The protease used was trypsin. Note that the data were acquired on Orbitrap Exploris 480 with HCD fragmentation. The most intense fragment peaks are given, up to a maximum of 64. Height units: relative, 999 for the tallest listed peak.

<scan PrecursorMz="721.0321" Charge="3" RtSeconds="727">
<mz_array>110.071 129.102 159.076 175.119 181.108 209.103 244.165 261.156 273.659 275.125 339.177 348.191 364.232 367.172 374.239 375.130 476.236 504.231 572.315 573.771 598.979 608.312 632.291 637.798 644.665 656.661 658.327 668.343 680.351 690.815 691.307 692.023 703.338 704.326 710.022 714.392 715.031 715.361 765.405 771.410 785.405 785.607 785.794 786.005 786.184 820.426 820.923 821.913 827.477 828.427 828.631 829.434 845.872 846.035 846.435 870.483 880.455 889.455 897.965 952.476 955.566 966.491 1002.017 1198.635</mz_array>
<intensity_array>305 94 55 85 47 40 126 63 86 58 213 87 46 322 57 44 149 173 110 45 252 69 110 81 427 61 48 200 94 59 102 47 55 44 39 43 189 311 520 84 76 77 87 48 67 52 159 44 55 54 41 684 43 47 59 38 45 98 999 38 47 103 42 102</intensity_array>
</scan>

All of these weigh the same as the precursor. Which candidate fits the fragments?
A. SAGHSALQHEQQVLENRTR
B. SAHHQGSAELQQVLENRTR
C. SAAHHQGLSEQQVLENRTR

Choice C (SAAHHQGLSEQQVLENRTR).

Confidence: almost certain
Ion assignments: 897.965 = y15²⁺, 829.434 = y14²⁺, 765.405 = y13²⁺, 644.665 = y16³⁺, 367.172 = b4, 715.361 = prec-NH3³⁺, 110.071 = imm H, 339.177 = a4, 668.343 = y17³⁺, 715.031 = prec-H2O³⁺, 504.231 = b5, 820.923 = y14-NH3²⁺, 476.236 = a5, 632.291 = b6, 572.315 = y9²⁺, 966.491 = y16²⁺, 889.455 = y15-NH3²⁺, 680.351 = y11²⁺, 273.659 = y4²⁺, 175.119 = y1, 771.410 = y6-NH3, 637.798 = b12²⁺, 275.125 = internal-HH, 159.076 = b2, 820.426 = y14-H2O²⁺, 658.327 = y5-NH3, 181.108 = internal-AH-CO, 692.023 = y18³⁺, 573.771 = b11²⁺, 1002.017 = y17²⁺, 209.103 = internal-AH, 870.483 = y7-NH3